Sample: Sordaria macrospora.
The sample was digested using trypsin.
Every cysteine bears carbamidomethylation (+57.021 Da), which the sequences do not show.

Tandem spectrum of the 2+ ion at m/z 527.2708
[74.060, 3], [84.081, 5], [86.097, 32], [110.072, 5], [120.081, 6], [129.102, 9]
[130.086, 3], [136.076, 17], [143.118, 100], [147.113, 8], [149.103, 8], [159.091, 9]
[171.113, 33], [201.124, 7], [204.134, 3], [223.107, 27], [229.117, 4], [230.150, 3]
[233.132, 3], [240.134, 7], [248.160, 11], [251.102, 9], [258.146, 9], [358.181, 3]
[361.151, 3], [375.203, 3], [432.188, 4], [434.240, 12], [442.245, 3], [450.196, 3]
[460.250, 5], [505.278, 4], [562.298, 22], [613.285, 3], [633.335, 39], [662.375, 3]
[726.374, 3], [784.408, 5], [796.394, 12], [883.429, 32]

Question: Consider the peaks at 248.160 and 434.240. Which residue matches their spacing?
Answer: The interval measures 186.080 and matches tryptophan (W), residue mass 186.079.

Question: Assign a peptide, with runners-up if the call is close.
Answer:
#1 GISYAGAWTK [0.99]

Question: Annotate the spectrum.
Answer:
147.113 → y1+
248.160 → y2+
434.240 → y3+
505.278 → y4+
562.298 → y5+
633.335 → y6+
796.394 → y7+
883.429 → y8+
171.113 → b2+
258.146 → b3+
129.102 → y1-H2O+
130.086 → y1-NH3+
240.134 → b3-H2O+
143.118 → a2+
230.150 → a3+
201.124 → IS internal
223.107 → SY-CO internal
251.102 → SY internal
74.060 → immonium T
84.081 → immonium K-NH3
86.097 → immonium L/I
136.076 → immonium Y
159.091 → immonium W

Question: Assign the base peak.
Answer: The annotation at m/z 143.118 is a2+, which stands for the first 2 residues (GI), charge 1+, minus CO.

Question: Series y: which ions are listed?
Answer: y1, y2, y3, y4, y5, y6, y7 and y8.

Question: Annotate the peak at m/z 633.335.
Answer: m/z: 633.335 | Ion: y6+ | Description: the last 6 residues (AGAWTK), charge 1+

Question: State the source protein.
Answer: Amine oxidase domain-containing protein (SMACR_02397, A0A8S8ZED3), residues 425 to 434.